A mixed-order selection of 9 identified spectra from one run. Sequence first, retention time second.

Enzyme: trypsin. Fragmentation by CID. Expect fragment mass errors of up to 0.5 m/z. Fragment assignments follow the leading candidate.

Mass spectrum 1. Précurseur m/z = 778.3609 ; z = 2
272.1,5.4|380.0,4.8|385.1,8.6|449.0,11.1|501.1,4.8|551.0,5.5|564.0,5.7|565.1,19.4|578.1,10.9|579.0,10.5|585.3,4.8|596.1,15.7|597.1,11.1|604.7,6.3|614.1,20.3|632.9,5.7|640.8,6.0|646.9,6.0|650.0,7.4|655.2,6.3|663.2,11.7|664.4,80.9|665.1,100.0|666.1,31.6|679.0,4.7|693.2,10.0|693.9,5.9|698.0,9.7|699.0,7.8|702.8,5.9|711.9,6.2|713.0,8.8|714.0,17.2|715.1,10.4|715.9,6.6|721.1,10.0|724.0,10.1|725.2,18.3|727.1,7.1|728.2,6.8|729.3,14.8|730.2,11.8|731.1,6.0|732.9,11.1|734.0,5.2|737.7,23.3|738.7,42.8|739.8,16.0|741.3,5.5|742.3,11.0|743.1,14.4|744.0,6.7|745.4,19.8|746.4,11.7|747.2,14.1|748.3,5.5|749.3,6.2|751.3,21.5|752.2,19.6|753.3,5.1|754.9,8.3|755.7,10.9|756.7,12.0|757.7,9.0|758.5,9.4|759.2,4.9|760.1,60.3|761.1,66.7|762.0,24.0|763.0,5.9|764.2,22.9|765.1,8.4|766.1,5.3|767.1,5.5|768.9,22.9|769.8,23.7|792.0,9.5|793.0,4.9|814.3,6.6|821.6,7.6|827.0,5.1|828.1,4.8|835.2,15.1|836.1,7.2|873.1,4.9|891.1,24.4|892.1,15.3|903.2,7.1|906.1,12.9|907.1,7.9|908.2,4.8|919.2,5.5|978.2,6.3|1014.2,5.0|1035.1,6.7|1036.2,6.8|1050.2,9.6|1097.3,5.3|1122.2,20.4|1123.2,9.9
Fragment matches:
449.0	y4
578.1	y5 +E
665.1	y6 +S
764.2	y7 +V
835.2	y8 +A
906.1	y9 +A
664.4	y12^2+ +EYE
650.0	b5
721.1	b6 +A
792.0	b7 +A
891.1	b8 +V
978.2	b9 +S
747.2	y7-NH3
873.1	b8-H2O
693.2	a6
666.1	y6 iso1
748.3	y7-NH3 iso1
765.1	y7 iso1
793.0	b7 iso1
836.1	y8 iso1
892.1	b8 iso1
907.1	y9 iso1
Leading candidate: LDEYEAAVSESNTK
Assignment confidence: very high
RT: 34.6 min

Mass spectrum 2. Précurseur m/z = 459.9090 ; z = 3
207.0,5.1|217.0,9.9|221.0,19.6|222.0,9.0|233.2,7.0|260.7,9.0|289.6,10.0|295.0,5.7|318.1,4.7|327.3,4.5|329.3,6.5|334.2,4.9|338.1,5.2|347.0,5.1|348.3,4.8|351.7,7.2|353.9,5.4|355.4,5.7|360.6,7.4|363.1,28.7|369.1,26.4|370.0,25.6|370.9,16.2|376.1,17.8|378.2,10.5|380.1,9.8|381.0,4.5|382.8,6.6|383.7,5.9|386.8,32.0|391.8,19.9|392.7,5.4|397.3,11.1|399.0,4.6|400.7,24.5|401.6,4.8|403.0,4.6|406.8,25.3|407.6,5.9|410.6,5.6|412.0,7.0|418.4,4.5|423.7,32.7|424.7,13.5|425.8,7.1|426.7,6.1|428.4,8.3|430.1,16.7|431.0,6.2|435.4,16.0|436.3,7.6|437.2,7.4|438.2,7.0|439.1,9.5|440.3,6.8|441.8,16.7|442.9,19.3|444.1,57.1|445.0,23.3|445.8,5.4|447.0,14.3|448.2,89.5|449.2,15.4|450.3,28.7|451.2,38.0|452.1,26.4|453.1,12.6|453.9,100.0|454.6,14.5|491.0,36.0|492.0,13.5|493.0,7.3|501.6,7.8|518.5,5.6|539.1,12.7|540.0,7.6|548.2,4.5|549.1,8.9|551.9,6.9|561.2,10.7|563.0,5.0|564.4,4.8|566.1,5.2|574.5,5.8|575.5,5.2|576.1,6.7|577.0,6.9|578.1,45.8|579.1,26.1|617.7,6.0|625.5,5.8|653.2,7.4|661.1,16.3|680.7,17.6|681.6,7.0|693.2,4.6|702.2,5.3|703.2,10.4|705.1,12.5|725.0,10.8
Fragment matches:
376.1	y3 +SNR
491.0	y4 +D
578.1	y5 +S
363.1	y6^2+ +F
406.8	y7^2+ +S
566.1	b5
653.2	b6 +S
400.7	b7^2+ +F
444.1	b8^2+ +S
453.9	prec-H2O^3+
492.0	y4 iso1
Leading candidate: QKPVISFSDSNR
Assignment confidence: very high
RT: 29.9 min

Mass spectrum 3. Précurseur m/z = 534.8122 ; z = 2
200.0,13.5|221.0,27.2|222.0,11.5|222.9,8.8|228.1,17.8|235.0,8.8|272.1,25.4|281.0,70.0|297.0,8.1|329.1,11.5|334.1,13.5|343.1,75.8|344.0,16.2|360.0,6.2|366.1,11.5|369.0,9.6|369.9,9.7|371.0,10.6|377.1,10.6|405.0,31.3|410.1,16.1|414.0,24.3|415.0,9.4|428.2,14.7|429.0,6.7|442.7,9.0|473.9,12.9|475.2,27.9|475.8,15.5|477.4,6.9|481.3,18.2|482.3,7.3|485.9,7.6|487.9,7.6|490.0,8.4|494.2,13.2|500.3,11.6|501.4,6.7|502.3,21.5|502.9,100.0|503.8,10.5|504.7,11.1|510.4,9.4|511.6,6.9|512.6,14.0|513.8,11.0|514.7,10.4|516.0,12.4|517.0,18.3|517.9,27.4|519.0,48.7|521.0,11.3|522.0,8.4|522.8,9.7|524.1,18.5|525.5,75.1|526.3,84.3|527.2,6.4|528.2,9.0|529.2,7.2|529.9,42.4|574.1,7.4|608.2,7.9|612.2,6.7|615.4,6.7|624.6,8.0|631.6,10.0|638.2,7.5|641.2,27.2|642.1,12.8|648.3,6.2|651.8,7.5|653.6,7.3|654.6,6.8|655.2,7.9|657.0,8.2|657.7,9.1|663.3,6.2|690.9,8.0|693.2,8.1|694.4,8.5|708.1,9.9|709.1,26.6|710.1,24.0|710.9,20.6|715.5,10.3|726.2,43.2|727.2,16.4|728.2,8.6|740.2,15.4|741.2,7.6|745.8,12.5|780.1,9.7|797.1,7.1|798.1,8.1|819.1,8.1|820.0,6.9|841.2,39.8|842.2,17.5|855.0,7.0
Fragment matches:
272.1	y2 +PR
343.1	y3 +A
414.0	y4 +A
641.2	y6 +NI
740.2	y7 +V
841.2	y8 +T
228.1	b2 +NL
329.1	b3 +T
428.2	b4 +V
655.2	b6 +NI
726.2	b7 +A
797.1	b8 +A
410.1	b4-H2O
524.1	b5-H2O
638.2	b6-NH3
200.0	a2
525.5	prec-H2O^2+
415.0	y4 iso1
642.1	y6 iso1
727.2	b7 iso1
741.2	y7 iso1
842.2	y8 iso1
Leading candidate: NLTVNIAAPR
Assignment confidence: very high
RT: 41.3 min

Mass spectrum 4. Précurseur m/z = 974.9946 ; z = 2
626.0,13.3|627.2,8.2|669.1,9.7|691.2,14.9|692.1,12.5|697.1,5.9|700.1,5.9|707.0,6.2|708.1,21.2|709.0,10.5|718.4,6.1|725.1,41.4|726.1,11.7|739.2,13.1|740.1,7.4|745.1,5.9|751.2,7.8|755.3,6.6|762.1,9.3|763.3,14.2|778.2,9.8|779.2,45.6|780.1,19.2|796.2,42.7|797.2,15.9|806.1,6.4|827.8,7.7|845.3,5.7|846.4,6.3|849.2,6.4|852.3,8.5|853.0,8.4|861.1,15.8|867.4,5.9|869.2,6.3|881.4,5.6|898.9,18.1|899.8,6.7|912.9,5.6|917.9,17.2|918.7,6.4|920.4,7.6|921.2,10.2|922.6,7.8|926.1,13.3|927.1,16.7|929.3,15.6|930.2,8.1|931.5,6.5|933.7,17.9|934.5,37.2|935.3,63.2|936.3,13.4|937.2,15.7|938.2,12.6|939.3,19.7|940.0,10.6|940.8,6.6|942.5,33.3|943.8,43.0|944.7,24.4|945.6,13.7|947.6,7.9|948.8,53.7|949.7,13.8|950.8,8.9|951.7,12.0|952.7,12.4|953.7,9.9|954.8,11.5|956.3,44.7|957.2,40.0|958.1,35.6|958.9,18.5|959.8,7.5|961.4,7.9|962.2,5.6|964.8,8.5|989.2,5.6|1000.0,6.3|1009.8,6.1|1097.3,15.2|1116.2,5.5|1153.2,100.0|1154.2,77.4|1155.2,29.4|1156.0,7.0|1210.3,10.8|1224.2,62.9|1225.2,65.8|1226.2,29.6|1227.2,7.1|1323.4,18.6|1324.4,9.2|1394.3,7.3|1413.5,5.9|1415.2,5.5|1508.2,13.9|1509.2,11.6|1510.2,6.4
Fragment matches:
739.2	y7
852.3	y8 +I
1153.2	y11 +PGF
1224.2	y12 +A
1323.4	y13 +V
917.9	y18^2+
626.0	b6
725.1	b7 +V
796.2	b8 +A
1097.3	b11 +PGF
1210.3	b12 +I
708.1	b7-NH3
778.2	b8-H2O
779.2	b8-NH3
709.0	b7-NH3 iso1
726.1	b7 iso1
740.1	y7 iso1
780.1	b8-NH3 iso1
797.2	b8 iso1
1154.2	y11 iso1
1324.4	y13 iso1
Leading candidate: NINVNAVAPGFIASDM[Oxidation]TAK
Assignment confidence: very high
RT: 57.3 min

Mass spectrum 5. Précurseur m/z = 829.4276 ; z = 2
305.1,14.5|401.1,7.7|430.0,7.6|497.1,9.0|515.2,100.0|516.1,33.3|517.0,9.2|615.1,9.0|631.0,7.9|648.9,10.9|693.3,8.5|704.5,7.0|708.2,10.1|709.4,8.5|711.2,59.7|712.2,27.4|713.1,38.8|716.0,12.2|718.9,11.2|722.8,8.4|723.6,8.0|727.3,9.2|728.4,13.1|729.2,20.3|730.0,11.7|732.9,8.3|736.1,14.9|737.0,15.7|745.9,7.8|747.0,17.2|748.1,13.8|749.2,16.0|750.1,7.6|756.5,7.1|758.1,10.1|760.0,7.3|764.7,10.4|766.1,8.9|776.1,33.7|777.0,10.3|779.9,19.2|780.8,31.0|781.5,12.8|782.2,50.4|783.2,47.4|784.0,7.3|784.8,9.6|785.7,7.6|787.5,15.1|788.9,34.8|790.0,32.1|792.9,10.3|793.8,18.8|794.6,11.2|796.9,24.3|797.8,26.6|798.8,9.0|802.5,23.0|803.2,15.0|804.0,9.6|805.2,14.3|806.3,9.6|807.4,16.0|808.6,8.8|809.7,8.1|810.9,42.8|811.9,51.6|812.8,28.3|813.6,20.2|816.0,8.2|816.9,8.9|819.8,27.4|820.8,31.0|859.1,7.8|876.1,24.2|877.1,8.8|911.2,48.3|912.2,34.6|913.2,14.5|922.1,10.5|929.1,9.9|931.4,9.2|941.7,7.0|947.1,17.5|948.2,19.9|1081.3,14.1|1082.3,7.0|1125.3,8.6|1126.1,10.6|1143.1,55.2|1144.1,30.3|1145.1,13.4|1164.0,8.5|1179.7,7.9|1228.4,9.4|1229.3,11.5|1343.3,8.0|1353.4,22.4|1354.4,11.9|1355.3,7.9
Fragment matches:
305.1	y3 +SAK
515.2	y5 +PI
711.2	y7 +PV
782.2	y8 +A
911.2	y9 +E
1081.3	y11 +GI
1228.4	y12 +M[Oxidation]
1343.3	y13 +D
736.1	y14^2+ +Q
779.9	y15^2+ +S
430.0	b4
747.0	b7 +M[Oxidation]GI
876.1	b8 +E
947.1	b9 +A
1143.1	b11 +PV
1353.4	b13 +PI
401.1	y4-NH3
497.1	y5-H2O
859.1	b8-NH3
929.1	b9-H2O
1125.3	b11-H2O
516.1	y5 iso1
712.2	y7 iso1
877.1	b8 iso1
912.2	y9 iso1
1082.3	y11 iso1
1144.1	b11 iso1
1354.4	b13 iso1
Leading candidate: VSQDM[Oxidation]GIEAPVPISAK
Assignment confidence: very high
RT: 44.7 min

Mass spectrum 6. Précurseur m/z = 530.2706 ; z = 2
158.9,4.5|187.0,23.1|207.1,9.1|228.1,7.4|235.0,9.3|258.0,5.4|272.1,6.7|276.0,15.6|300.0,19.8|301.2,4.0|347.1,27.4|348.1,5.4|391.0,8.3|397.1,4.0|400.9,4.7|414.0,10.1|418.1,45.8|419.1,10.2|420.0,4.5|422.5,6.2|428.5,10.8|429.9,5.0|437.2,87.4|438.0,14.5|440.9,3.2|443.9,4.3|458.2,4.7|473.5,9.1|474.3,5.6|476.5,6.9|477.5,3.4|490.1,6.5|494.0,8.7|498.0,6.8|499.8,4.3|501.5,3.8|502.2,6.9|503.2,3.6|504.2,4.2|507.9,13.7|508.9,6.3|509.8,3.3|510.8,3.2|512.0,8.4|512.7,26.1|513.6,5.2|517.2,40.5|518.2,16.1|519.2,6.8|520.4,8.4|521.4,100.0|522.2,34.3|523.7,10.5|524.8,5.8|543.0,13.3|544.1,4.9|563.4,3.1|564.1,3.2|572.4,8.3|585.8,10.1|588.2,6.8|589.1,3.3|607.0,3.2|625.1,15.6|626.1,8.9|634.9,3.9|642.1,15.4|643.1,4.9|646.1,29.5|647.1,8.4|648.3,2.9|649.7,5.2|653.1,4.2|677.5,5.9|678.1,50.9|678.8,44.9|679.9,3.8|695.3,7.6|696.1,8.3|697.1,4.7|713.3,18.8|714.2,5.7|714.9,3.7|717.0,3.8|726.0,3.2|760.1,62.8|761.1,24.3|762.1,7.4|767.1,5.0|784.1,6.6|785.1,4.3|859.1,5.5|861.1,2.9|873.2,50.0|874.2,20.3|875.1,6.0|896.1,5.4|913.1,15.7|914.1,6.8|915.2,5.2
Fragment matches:
276.0	y2 +EK
347.1	y3 +A
418.1	y4 +A
517.2	y5 +V
646.1	y6 +E
760.1	y7 +N
873.2	y8 +L
437.2	y8^2+
187.0	b2 +GE
300.0	b3 +L
414.0	b4 +N
543.0	b5 +E
642.1	b6 +V
713.3	b7 +A
784.1	b8 +A
913.1	b9 +E
258.0	y2-H2O
397.1	b4-NH3
625.1	b6-NH3
696.1	b7-NH3
158.9	a2
272.1	a3
521.4	prec-H2O^2+
419.1	y4 iso1
518.2	y5 iso1
544.1	b5 iso1
643.1	b6 iso1
647.1	y6 iso1
697.1	b7-NH3 iso1
714.2	b7 iso1
761.1	y7 iso1
785.1	b8 iso1
874.2	y8 iso1
914.1	b9 iso1
Leading candidate: GELNEVAAEK
Assignment confidence: very high
RT: 26.1 min

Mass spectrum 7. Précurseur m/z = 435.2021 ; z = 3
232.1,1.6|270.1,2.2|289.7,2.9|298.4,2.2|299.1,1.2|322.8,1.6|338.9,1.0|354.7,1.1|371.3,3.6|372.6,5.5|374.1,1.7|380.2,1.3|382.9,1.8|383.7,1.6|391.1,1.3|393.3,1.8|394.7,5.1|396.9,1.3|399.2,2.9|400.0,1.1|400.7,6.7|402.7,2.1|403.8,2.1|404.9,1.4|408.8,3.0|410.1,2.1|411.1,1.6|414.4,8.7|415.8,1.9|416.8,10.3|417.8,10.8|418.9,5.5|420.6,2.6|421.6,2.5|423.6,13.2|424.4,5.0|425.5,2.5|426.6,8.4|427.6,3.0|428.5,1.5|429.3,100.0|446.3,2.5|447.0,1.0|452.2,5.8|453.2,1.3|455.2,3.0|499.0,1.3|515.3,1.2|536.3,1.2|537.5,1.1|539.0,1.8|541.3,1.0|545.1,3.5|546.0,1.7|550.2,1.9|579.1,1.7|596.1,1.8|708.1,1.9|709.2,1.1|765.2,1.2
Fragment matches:
452.2	y4
270.1	y5^2+ +S
298.4	y6^2+ +G
545.1	b5
426.6	b8^2+ +YGS
455.2	b9^2+ +G
417.8	b8-H2O^2+
429.3	prec-H2O^3+
453.2	y4 iso1
546.0	b5 iso1
Leading candidate: KAESEYGSGYGR
Assignment confidence: very high
RT: 18.6 min

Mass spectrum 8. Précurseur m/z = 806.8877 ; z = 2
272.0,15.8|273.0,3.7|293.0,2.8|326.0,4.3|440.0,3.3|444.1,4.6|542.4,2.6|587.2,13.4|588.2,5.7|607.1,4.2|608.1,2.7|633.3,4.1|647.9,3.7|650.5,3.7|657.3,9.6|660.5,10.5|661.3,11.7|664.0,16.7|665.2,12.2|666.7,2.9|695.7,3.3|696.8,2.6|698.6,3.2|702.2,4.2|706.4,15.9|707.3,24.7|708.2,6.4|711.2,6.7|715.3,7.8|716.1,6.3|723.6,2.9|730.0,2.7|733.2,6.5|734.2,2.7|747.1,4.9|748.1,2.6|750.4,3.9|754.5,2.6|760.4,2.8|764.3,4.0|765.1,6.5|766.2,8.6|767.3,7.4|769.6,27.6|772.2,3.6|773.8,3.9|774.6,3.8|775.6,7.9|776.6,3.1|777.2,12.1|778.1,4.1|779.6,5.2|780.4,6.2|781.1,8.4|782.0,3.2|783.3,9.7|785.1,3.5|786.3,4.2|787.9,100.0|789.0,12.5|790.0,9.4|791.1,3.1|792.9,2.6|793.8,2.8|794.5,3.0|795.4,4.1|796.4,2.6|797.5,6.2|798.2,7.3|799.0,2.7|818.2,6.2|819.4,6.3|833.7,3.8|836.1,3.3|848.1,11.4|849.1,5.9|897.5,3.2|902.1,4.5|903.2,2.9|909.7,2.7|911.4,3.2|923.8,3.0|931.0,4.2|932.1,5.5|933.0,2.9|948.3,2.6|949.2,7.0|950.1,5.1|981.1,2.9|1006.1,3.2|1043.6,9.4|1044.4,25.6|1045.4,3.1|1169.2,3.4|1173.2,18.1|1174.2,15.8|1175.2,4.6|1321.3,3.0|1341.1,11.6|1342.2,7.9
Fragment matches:
272.0	y2 +PR
444.1	y4 +GD
607.1	y5 +Y
664.0	y6 +G
777.2	y7 +L
848.1	y8 +A
1173.2	y11 +PEV
587.2	y11^2+
660.5	y12^2+ +F
293.0	b2 +EY
440.0	b3 +F
765.1	b6 +PEV
836.1	b7 +A
949.2	b8 +L
1006.1	b9 +G
1169.2	b10 +Y
1341.1	b12 +GD
747.1	b6-H2O
818.2	b7-H2O
748.1	b6-H2O iso1
778.1	y7 iso1
849.1	y8 iso1
950.1	b8 iso1
1174.2	y11 iso1
1342.2	b12 iso1
Leading candidate: EYFPEVALGYGDPR
Assignment confidence: very high
RT: 63.5 min

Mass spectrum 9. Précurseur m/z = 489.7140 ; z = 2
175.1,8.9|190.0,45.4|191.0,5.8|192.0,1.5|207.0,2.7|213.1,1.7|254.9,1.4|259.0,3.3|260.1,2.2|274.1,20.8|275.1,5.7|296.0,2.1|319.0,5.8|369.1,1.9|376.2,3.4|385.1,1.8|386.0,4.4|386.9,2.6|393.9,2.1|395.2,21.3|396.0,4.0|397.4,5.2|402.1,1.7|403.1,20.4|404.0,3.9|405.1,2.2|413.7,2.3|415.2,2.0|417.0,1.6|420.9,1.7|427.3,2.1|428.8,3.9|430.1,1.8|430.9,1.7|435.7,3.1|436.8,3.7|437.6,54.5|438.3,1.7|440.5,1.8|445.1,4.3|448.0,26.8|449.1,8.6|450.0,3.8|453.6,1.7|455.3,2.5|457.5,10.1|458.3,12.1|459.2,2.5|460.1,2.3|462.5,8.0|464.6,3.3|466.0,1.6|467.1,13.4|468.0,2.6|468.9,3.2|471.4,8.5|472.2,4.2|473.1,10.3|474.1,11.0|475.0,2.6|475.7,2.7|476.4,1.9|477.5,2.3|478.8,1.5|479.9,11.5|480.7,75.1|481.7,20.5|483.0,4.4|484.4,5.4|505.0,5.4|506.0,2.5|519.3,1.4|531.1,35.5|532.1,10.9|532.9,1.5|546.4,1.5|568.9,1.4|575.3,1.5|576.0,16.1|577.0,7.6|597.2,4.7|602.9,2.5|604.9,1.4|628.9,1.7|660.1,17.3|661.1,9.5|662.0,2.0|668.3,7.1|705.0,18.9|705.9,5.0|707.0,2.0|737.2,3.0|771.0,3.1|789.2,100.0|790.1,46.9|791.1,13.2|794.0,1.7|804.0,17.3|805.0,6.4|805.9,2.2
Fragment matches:
175.1	y1 +R
274.1	y2 +V
403.1	y3 +E
474.1	y4 +A
531.1	y5 +G
660.1	y6 +E
789.2	y7 +E
395.2	y7^2+
190.0	b1 +[Acetyl]-M[Oxidation]
319.0	b2 +E
448.0	b3 +E
505.0	b4 +G
576.0	b5 +A
705.0	b6 +E
804.0	b7 +V
480.7	prec-H2O^2+
404.0	y3 iso1
449.1	b3 iso1
475.0	y4 iso1
532.1	y5 iso1
577.0	b5 iso1
661.1	y6 iso1
705.9	b6 iso1
790.1	y7 iso1
805.0	b7 iso1
Leading candidate: [Acetyl]-M[Oxidation]EEGAEVR
Assignment confidence: very high
RT: 23.5 min